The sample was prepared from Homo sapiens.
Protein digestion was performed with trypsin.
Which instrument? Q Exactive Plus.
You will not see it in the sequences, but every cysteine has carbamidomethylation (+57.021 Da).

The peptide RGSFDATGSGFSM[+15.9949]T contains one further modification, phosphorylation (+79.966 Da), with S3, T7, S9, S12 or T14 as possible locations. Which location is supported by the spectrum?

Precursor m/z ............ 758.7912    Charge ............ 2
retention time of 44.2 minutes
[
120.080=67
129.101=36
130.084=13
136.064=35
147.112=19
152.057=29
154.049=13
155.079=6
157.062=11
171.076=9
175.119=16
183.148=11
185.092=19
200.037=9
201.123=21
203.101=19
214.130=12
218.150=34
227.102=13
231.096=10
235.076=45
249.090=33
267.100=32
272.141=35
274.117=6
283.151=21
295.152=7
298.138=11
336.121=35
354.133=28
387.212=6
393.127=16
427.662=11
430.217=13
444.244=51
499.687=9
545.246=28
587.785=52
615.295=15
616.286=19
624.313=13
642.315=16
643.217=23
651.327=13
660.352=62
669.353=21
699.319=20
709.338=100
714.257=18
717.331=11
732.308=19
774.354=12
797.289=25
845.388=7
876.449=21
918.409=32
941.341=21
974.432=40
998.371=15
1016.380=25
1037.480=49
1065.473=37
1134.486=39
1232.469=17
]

Assigned site S3: RGS[+79.9663]FDATGSGFSM[+15.9949]T. The signal assigned to b5+ at 643.217 and b6+ at 714.257 is compatible with S3 and not with T7. The assignment to S3 agrees with b5+ at 643.217 and b6+ at 714.257, while the assignment to S9 does not. When tested against y3+ at 354.133, b5+ at 643.217 and b10+ at 1016.380, the placement at S3 holds and the placement at S12 does not.

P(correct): 99%
Fragment matches:
y2+: 267.100
y3+: 354.133
b2+: 214.130
b5+: 643.217
b6+: 714.257
b10+: 1016.380
y2-CH4SO+: 203.101
y2-H2O+: 249.090
y3-H2O+: 336.121
b3-H3PO4+: 283.151
b4-H3PO4+: 430.217
b5-H3PO4+: 545.246
b6-H3PO4+: 616.286
b7-H3PO4+: 717.331
b7-H2O+: 797.289
b8-H3PO4+: 774.354
b8-H2O++: 427.662
b9-H2O+: 941.341
b10-H3PO4+: 918.409
b10-H2O+: 998.371
b10-H2O++: 499.687
b11-H3PO4+: 1065.473
b12-H2O+: 1232.469
imm. F: 120.080